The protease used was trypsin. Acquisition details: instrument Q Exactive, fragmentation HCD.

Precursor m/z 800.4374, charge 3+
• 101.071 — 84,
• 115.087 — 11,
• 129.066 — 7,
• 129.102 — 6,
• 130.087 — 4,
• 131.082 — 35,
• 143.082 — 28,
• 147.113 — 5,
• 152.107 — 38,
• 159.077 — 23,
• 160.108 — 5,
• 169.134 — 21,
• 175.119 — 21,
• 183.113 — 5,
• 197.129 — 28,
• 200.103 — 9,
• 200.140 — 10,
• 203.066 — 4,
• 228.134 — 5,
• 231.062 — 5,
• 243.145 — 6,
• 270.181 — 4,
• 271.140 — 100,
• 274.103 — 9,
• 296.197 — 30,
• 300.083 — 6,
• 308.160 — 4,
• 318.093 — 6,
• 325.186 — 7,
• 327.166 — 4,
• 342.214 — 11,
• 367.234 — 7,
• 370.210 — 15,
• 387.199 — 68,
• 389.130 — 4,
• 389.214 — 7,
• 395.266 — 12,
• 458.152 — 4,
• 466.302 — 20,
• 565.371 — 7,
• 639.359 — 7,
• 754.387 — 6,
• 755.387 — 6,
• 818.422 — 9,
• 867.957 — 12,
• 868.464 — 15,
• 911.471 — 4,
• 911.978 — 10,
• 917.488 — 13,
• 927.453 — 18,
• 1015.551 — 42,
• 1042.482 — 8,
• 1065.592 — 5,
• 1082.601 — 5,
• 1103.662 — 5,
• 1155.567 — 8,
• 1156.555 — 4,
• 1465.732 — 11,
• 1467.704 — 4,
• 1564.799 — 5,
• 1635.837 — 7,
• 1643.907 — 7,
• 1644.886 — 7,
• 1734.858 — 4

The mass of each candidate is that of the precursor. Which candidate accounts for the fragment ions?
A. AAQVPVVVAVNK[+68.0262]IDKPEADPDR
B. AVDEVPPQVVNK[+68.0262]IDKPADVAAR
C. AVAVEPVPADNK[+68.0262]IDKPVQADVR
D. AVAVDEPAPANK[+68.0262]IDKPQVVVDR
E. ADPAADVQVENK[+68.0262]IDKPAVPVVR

Option A, AAQVPVVVAVNK[+68.0262]IDKPEADPDR. Number of matched b and y ions: 15 for A, 1 for B, 2 for C, 2 for D and 1 for E.

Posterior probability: 0.99
Ions assigned: 175.119 y1; 387.199 y3; 927.453 y8; 1042.482 y9; 1155.567 y10; 1465.732 y12; 1564.799 y13; 1635.837 y14; 818.422 y14 2+; 867.957 y15 2+; 917.488 y16 2+; 1015.551 y18 2+; 143.082 b2; 271.140 b3; 370.210 b4; 115.087 a2; 243.145 a3; 342.214 a4; 169.134 VP-CO internal; 197.129 VP internal; 200.103 AQ internal; 200.140 QV-CO internal; 228.134 QV internal; 270.181 VVA internal; 296.197 VPV internal; 325.186 QVP internal; 395.266 VPVV internal; 466.302 PVVVA internal; 565.371 PVVVAV internal; 101.071 Q immonium; 868.464 y15 2+ M+1